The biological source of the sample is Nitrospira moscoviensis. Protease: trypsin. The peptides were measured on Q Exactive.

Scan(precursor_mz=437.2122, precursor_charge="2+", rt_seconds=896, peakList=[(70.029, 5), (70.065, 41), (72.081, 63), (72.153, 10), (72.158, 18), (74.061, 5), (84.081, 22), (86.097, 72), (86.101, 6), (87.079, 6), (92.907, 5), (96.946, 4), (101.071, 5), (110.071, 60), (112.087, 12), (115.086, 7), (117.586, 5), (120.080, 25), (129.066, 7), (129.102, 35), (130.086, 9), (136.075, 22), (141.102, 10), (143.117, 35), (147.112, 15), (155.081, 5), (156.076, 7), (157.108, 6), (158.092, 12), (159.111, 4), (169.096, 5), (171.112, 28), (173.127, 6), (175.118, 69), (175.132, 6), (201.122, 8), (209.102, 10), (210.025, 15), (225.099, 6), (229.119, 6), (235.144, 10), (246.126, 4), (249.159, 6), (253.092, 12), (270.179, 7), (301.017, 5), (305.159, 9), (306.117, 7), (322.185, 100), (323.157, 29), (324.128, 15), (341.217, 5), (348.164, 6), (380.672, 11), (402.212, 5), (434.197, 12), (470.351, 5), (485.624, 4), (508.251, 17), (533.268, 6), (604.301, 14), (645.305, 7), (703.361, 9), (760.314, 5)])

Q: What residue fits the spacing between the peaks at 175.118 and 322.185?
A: Gap 147.067: phenylalanine (F), residue mass 147.068.

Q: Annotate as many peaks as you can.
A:
- y1 +R, 175.12
- y2 +F, 322.19
- y4 +AD, 508.25
- y5 +H, 645.31
- y5^2, 323.16
- y6^2 +D, 380.67
- b2 +LD, 229.12
- y1-H2O, 157.11
- y1-NH3, 158.09
- y2-NH3, 305.16
- b3-H2O, 348.16
- a2, 201.12
- int(HA), 209.10
- int(DH-CO), 225.10
- int(DH), 253.09
- int(DHA), 324.13
- imm L/I, 86.10
- imm H, 110.07
- imm R-NH3, 112.09
- imm F, 120.08

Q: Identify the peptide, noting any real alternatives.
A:
- LDHADFR: 95%
Another precursor seems to contribute: AVVAVGSDR [z=2] - b2 171.11, b3 270.18, b4 341.22, y4 434.20, y5 533.27, y6 604.30